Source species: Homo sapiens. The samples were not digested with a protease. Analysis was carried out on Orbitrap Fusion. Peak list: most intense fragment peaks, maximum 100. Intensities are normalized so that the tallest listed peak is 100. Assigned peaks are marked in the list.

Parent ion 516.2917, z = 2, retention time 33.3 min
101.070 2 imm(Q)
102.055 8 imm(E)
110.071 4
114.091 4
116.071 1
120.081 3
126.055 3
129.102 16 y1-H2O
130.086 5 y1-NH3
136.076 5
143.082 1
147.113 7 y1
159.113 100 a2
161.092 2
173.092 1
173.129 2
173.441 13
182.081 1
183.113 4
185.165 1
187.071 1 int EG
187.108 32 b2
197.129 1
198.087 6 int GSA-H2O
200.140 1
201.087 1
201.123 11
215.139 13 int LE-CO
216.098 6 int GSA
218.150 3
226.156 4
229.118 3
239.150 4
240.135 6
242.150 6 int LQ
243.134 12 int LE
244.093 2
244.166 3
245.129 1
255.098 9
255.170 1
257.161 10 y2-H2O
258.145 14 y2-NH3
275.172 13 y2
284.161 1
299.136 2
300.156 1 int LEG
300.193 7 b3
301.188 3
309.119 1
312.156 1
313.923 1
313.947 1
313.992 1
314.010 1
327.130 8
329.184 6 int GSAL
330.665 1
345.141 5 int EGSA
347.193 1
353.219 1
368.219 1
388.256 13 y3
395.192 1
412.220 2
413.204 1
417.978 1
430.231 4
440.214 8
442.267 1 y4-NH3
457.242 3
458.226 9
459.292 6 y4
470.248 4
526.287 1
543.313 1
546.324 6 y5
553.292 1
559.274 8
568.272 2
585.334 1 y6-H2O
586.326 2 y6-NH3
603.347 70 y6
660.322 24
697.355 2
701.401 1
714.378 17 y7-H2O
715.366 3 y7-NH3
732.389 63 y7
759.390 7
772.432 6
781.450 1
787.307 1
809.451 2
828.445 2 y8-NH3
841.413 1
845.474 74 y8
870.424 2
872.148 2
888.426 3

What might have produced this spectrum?
#1 SVLEGSALQK (0.99)

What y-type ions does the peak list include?
y1, y2, y3, y4, y5, y6, y7 and y8.

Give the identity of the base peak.
The signal at m/z 159.113 corresponds to a2, namely the first 2 residues (SV), charge 1+, minus CO.

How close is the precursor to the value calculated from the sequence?
That is an error of +2.9 ppm, since the calculated m/z is 516.2902.

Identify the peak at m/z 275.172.
m/z 275.172, ion y2, the last 2 residues (QK), charge 1+.